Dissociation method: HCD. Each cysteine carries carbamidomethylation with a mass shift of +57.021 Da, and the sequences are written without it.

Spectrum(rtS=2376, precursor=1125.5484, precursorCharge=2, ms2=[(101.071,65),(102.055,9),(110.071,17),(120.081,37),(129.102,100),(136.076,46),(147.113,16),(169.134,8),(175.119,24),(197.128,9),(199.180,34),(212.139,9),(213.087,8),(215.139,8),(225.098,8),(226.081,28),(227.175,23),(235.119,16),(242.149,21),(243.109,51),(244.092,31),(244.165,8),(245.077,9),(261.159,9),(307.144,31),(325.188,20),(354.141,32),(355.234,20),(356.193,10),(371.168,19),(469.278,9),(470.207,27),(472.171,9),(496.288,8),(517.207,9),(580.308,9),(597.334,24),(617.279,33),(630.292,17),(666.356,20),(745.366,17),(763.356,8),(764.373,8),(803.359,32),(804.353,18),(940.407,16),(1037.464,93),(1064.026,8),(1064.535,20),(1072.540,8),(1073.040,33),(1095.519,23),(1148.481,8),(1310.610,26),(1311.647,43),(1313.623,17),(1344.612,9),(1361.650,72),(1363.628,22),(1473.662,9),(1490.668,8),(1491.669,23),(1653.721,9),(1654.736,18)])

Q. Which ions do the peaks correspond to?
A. y1-H2O+ 129.102; y7+ 1037.464; y10+ 1361.650; Imm-Q 101.071; internal-QN 243.109; Imm-Y 136.076; Imm-F 120.081; a2+ 199.180; y4+ 617.279; y5+ 803.359; y2+ 307.144; y3+ 470.207; b5+ 597.334; b2+ 227.175; internal-LQ 242.149; internal-PVQ 325.188; b3+ 355.234; internal-QNQ 371.168; Imm-H 110.071; internal-PH 235.119; y1+ 147.113; y6+ 940.407; internal-LQN 356.193; b4+ 469.278; internal-PV 197.128; y11-NH3+ 1473.662; y10-NH3+ 1344.612; b5-NH3+ 580.308; Imm-E 102.055; y8-NH3+ 1148.481; internal-PV-CO 169.134; y11+ 1490.668

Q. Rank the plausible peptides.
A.
1) LLQNQYEPVQPHWFYCK: very strong

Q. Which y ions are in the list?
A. y1, y2, y3, y4, y5, y6, y7, y10 and y11.